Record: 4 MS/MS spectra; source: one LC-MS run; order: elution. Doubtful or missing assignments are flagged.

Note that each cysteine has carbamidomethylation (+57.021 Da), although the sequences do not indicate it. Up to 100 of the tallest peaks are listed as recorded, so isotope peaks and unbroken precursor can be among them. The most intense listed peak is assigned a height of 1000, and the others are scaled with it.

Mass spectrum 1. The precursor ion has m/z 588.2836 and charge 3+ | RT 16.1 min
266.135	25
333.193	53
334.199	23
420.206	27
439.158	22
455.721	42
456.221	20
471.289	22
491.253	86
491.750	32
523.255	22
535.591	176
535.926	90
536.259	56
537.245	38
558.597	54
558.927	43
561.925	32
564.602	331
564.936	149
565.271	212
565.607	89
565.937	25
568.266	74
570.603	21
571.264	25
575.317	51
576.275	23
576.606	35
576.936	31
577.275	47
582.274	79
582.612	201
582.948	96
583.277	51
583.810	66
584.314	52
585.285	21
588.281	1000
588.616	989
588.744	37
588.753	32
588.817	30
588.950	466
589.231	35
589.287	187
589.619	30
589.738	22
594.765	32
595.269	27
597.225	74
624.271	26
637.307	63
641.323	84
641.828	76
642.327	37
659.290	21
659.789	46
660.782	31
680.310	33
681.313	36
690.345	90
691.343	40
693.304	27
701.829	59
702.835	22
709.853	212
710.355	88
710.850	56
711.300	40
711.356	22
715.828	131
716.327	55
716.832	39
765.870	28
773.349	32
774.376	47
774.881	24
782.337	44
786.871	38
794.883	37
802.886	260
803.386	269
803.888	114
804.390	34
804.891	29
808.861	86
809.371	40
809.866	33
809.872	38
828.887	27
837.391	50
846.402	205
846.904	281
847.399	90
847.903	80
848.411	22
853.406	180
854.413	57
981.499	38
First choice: SAGEHN[Deamidated]GKKYDEIWK, probability 99%
Intensity explained: 61%
Ions assigned: 333.193 [y2+]; 334.199 [y2+ M+1]; 439.158 [GEHN[Deamidated] internal]; 455.721 [b9++]; 456.221 [b9++ M+1]; 491.253 [y7++]; 491.750 [y7++ M+1]; 535.591 [y13+++]; 535.926 [y13+++ M+1]; 536.259 [y13+++ M+2]; 537.245 [b10++]; 575.317 [y4+]; 582.274 [parent-H2O+++]; 582.612 [parent-NH3+++]; 582.948 [parent-NH3+++ M+1]; 583.277 [parent-NH3+++ M+2]; 583.810 [y9++]; 584.314 [y9++ M+1]; 588.281 [parent+++]; 588.616 [parent+++ M+1]; 594.765 [b11++]; 595.269 [b11++ M+1]; 597.225 [b6+]; 641.323 [y10++]; 641.828 [y10++ M+1]; 642.327 [y10++ M+2]; 659.290 [b12++]; 690.345 [y5+]; 691.343 [y5+ M+1]; 709.853 [y11++]; 710.355 [y11++ M+1]; 710.850 [y11++ M+2]; 711.356 [y11++ M+3]; 715.828 [b13++]; 716.327 [b13++ M+1]; 716.832 [b13++ M+2]; 765.870 [y12-NH3++]; 774.376 [y12++]; 774.881 [y12++ M+1]; 782.337 [b8+]; 802.886 [y13++]; 803.386 [y13++ M+1]; 803.888 [y13++ M+2]; 804.390 [y13++ M+3]; 808.861 [b14++]; 853.406 [y6+]; 854.413 [y6+ M+1]; 981.499 [y7+]

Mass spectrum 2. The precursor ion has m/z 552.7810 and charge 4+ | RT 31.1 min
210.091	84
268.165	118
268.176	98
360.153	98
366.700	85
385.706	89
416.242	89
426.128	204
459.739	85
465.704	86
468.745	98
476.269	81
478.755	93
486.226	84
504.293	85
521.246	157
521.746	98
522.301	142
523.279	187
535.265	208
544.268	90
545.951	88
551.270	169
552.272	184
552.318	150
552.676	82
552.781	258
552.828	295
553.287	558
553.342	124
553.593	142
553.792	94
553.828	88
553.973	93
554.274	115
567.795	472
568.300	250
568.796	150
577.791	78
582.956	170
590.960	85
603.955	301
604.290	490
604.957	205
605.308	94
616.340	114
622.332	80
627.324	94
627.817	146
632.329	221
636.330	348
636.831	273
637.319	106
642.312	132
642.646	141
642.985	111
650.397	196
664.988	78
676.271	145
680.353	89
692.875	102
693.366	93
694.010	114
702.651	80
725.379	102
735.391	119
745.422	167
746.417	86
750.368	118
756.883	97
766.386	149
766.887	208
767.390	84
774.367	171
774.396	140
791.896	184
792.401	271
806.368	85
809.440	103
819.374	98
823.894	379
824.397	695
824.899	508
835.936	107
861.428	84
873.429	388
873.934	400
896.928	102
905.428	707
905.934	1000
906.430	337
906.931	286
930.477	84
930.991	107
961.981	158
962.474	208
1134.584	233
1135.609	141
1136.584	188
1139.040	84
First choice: VANLYDM[Oxidation]LHPNASDKFTVR at M+1, probability 95%
Intensity explained: 51%
Ions assigned: 426.128 [YDM[Oxidation] internal]; 504.293 [y4-H2O+]; 522.301 [y4+]; 544.268 [b5-NH3+]; 567.795 [y10++]; 568.300 [y10++ M+1]; 603.955 [y15+++]; 604.290 [y15+++ M+1]; 627.324 [y11-H2O++]; 627.817 [y11-NH3++]; 636.330 [y11++]; 636.831 [y11++ M+1]; 650.397 [y5+]; 692.875 [y12++]; 766.386 [y13++]; 766.887 [y13++ M+1]; 767.390 [y13++ M+2]; 791.896 [y14-CH4SO++]; 792.401 [y14-CH4SO++ M+1]; 823.894 [y14++]; 824.397 [y14++ M+1]; 824.899 [y14++ M+2]; 873.429 [y15-CH4SO++]; 873.934 [y15-CH4SO++ M+1]; 896.928 [y15-NH3++]; 905.428 [y15++]; 905.934 [y15++ M+1]; 906.430 [y15++ M+2]; 906.931 [y15++ M+3]; 961.981 [y16++]; 1134.584 [y10+]

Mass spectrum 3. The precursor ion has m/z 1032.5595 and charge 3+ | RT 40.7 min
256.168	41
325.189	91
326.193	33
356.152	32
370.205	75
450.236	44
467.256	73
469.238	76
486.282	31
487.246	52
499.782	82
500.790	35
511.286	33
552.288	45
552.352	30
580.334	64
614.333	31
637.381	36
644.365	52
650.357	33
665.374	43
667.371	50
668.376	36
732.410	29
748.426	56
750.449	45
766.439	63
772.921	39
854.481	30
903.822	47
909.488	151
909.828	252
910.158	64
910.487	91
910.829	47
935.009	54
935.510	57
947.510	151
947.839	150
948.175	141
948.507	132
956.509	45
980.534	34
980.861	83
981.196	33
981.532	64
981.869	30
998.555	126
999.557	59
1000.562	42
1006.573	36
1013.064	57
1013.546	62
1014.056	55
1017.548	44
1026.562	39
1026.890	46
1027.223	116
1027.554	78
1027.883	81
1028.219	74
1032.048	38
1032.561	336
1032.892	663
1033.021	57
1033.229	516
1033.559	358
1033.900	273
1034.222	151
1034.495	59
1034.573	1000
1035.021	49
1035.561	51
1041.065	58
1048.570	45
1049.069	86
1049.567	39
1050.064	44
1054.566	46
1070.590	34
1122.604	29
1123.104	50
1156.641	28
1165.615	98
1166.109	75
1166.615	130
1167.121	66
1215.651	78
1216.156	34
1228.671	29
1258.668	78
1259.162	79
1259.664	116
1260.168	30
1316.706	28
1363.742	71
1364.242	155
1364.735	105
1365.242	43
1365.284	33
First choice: GVVNPISVSFAGVDAN[Deamidated]KIVASAPGLSSAGKPGK, probability 85%
Intensity explained: 58%
Ions assigned: 256.168 [b3+]; 370.205 [b4+]; 450.236 [b5-NH3+]; 467.256 [b5+]; 499.782 [y11++]; 580.334 [b6+]; 614.333 [y14++]; 644.365 [y7+]; 650.357 [b7-NH3+]; 667.371 [b7+]; 668.376 [b7+ M+1]; 748.426 [b8-H2O+]; 766.439 [b8+]; 935.009 [b19++]; 935.510 [b19++ M+1]; 947.510 [y30+++]; 947.839 [y30+++ M+1]; 948.175 [y30+++ M+2]; 948.507 [y30+++ M+3]; 980.534 [y11-H2O+]; 998.555 [y11+]; 999.557 [y11+ M+1]; 1000.562 [y11+ M+2]; 1013.064 [y22++]; 1013.546 [y32+++]; 1026.562 [parent-H2O+++]; 1026.890 [parent-H2O+++ M+1]; 1027.223 [parent-H2O+++ M+2]; 1027.554 [parent-H2O+++ M+3]; 1032.561 [parent+++]; 1032.892 [parent+++ M+1]; 1033.229 [parent+++ M+2]; 1033.559 [parent+++ M+3]; 1041.065 [b22-NH3++]; 1048.570 [y23++]; 1049.069 [y23++ M+1]; 1049.567 [y23++ M+2]; 1050.064 [y23++ M+3]; 1054.566 [b11-NH3+]; 1156.641 [y13+]; 1165.615 [y25++]; 1166.109 [y25++ M+1]; 1166.615 [y25++ M+2]; 1167.121 [y25++ M+3]; 1258.668 [y27++]; 1259.162 [y27++ M+1]; 1259.664 [y27++ M+2]; 1260.168 [y27++ M+3]; 1363.742 [y29++]; 1364.242 [y29++ M+1]; 1364.735 [y29++ M+2]; 1365.242 [y29++ M+3]

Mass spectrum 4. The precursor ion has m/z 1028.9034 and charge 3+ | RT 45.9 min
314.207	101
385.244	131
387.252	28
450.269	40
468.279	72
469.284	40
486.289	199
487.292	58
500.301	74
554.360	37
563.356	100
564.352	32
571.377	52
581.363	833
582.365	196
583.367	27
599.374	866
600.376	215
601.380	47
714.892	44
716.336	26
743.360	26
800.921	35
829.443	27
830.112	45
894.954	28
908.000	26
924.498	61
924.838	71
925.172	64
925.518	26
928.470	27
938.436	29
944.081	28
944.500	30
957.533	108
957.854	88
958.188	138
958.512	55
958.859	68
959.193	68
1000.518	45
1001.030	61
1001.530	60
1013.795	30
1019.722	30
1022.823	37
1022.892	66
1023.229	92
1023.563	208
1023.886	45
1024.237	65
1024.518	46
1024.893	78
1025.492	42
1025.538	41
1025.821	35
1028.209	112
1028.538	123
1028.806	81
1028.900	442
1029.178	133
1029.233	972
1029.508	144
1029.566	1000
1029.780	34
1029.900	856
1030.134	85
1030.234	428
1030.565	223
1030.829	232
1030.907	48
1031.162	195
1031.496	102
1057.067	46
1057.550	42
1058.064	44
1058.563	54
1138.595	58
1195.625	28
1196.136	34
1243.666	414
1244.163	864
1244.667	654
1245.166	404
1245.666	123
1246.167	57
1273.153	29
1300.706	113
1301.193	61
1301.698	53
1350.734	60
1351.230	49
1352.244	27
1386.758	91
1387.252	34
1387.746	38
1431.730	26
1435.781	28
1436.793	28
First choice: TLVATLPLYLNALTGN[Deamidated]GVHLVTVNDYLAK, probability 50%
Ions assigned: 314.207 [b3+]; 385.244 [b4+]; 468.279 [b5-H2O+]; 469.284 [b5-H2O+ M+1]; 486.289 [b5+]; 487.292 [LPLY internal]; 571.377 [a6+]; 581.363 [b6-H2O+]; 582.365 [b6-H2O+ M+1]; 583.367 [b6-H2O+ M+2]; 599.374 [b6+]; 600.376 [b6+ M+1]; 601.380 [b6+ M+2]; 714.892 [y13++]; 800.921 [y15++]; 924.498 [y26+++]; 924.838 [y26+++ M+1]; 925.172 [y26+++ M+2]; 1000.518 [y19++]; 1022.892 [parent-H2O+++]; 1023.229 [parent-H2O+++ M+1]; 1023.563 [b20-NH3++]; 1028.900 [parent+++]; 1029.233 [parent+++ M+1]; 1029.566 [parent+++ M+2]; 1029.900 [parent+++ M+3]; 1057.067 [y20++]; 1138.595 [y21++]; 1243.666 [y23++]; 1244.163 [y23++ M+1]; 1244.667 [y23++ M+2]; 1245.166 [y23++ M+3]; 1350.734 [y25++]; 1351.230 [y25++ M+1]; 1435.781 [y27++]

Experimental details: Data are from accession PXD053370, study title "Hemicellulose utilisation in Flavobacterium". The sample was obtained from Flavobacterium sp. F52. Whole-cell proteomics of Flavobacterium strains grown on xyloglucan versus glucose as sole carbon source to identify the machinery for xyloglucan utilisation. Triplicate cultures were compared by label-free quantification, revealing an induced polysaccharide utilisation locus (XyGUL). Cleaved with trypsin. Instrument of acquisition: Orbitrap Fusion.